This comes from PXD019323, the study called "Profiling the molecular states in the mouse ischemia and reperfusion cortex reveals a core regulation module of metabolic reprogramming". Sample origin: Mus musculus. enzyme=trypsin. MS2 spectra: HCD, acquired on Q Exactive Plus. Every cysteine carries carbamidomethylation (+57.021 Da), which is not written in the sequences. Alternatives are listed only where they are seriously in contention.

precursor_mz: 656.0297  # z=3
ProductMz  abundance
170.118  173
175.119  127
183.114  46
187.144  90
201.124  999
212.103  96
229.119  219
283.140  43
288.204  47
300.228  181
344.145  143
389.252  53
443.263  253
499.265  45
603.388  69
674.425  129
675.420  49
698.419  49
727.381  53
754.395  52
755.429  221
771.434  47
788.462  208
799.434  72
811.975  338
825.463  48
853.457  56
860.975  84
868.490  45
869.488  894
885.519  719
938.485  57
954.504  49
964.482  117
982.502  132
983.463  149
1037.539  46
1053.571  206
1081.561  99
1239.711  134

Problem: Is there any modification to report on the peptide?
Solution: Yes. Reportable: hydroxyisobutyrylation on K14.

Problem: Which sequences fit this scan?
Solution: DLDINRPGTVPNAK[hydroxyisobutyryl]TLR
Probability: 90%

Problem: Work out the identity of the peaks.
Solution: 175.12 y(1), 201.12 a(2), 212.10 internal PN, 229.12 b(2), 283.14 internal PNA, 288.20 y(2), 344.15 b(3), 389.25 y(3), 443.26 y(7)^2, 499.27 internal DINR, 603.39 y(4), 674.43 y(5), 698.42 y(12)^2, 727.38 b(6), 755.43 y(13)^2, 771.43 y(6)-NH3, 788.46 y(6), 811.98 y(14)^2, 860.98 y(15)-NH3^2, 868.49 y(7)-NH3, 869.49 y(15)^2, 885.52 y(7), 954.50 a(9), 964.48 b(9)-H2O, 982.50 b(9), 1053.57 a(10), 1081.56 b(10), 1239.71 y(11)

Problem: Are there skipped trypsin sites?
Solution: None were missed.

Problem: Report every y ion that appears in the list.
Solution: y1, y2, y3, y4, y5, y6, y7, y11, y12, y13, y14 and y15.

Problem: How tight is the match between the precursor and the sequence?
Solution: Expected m/z 656.0287; deviation +1.5 ppm.